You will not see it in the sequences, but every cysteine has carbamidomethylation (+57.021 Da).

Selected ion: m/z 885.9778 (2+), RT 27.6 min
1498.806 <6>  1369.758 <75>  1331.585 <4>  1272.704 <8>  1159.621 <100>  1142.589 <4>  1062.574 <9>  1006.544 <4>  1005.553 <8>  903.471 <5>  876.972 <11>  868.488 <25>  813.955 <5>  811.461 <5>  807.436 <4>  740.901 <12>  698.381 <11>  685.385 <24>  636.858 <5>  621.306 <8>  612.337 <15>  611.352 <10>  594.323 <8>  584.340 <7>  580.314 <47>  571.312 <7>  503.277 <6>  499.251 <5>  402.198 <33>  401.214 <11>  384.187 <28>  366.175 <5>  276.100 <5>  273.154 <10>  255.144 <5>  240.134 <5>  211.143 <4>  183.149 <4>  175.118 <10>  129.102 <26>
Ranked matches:
1) GSKEPLPGHGLSPLPER: 99%
Elemental formula: C78H127N23O24; Theoretical neutral mass: 1769.9424 Da; Bond coverage: 13 of 16; Residues the ladder does not order: G1-S2, P13-L14, P15-E16
Peak identities:
y1	175.118
int(PL-CO)	183.149
int(PL)	211.143
b3-H2O	255.144
b3	273.154
b4-H2O	384.187
y3	401.214
b4	402.198
b5	499.251
y9 2+	503.277
y11-H2O 2+	571.312
y11 2+	580.314
a6	584.340
b6-H2O	594.323
y5	611.352
b6	612.337
y12 2+	636.858
y13 2+	685.385
y6	698.381
y14-H2O 2+	740.901
y7	811.461
y15 2+	813.955
y8	868.488
precursor-H2O 2+	876.972
b9	903.471
y9	1005.553
y10	1062.574
b12-H2O	1142.589
y11	1159.621
y12	1272.704
y13	1369.758
y14	1498.806

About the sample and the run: Conditions of this sample: run type: standard. Precursors were fragmented using HCD. These are synthetic peptides, not a digest.